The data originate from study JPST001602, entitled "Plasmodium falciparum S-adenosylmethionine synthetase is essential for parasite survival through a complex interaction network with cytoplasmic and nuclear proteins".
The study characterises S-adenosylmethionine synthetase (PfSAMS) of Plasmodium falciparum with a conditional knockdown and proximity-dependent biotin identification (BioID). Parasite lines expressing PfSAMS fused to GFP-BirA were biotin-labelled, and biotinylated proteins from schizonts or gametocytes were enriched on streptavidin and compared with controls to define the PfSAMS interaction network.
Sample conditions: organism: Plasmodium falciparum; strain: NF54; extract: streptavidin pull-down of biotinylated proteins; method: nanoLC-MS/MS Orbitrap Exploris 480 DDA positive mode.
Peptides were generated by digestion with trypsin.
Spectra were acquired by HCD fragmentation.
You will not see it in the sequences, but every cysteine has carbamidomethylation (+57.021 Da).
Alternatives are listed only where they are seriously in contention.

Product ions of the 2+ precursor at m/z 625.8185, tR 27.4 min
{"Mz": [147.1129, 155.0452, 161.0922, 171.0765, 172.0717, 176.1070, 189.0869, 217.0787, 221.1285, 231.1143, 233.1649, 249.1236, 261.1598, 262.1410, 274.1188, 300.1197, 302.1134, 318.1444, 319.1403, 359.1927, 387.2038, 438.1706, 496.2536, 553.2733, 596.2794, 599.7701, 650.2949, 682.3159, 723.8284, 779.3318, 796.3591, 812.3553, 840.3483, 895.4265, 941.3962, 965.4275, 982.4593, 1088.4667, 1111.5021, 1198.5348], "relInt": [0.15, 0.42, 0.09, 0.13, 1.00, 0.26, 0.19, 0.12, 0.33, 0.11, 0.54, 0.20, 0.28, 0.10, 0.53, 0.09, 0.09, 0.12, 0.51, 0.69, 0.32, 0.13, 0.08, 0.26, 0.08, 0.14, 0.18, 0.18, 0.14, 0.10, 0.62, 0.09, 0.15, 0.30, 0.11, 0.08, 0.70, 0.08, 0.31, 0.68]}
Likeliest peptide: YLIELNDENK (prob. 0.60)
Neutral mass: 1249.622 Da
Peak assignments:
147.1129  y1
261.1598  y2
Probable second peptide in the scan: GNFLFTSESVNEGHPDK, charge 3, m/z 626.63; its peaks: b2 172.0717, y2 262.1410, b3 319.1403, y3 359.1927, y4 496.2536, y5 553.2733, y6 682.3159, y7 796.3591, y8 895.4265, y9 982.4593, y10 1111.5021, y11 1198.5348